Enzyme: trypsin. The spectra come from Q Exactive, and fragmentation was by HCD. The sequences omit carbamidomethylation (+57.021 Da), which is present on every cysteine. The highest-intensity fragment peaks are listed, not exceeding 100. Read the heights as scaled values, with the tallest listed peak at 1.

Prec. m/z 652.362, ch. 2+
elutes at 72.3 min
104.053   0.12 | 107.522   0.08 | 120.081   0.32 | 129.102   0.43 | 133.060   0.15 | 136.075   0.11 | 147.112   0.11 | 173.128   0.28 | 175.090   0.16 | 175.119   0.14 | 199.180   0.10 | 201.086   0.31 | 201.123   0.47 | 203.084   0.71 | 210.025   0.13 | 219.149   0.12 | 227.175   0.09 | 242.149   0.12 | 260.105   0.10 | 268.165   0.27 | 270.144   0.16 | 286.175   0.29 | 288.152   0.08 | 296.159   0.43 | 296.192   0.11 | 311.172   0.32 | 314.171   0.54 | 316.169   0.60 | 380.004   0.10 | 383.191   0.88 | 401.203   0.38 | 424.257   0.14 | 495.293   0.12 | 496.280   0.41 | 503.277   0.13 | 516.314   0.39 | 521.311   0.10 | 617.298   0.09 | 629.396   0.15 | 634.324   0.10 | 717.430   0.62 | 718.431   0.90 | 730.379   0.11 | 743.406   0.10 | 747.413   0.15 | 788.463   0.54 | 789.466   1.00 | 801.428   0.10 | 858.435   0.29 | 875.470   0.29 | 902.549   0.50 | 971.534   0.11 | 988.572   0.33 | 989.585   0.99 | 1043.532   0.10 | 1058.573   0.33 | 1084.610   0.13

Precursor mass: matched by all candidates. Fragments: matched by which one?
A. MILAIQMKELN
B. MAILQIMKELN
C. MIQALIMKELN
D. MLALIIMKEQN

Selected: B, MAILQIMKELN. b and y ions matched to peaks: 6 for A, 9 for B, 6 for C and 3 for D.

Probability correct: 0.99
Ions assigned: 133.060 y1, 503.277 y4, 634.324 y5, 747.413 y6, 875.470 y7, 203.084 b2, 316.169 b3, 801.428 b7, 1058.573 b9, 617.298 y5-NH3, 730.379 y6-NH3, 858.435 y7-NH3, 971.534 y8-NH3, 1084.610 y9-NH3, 175.090 a2, 104.053 immonium M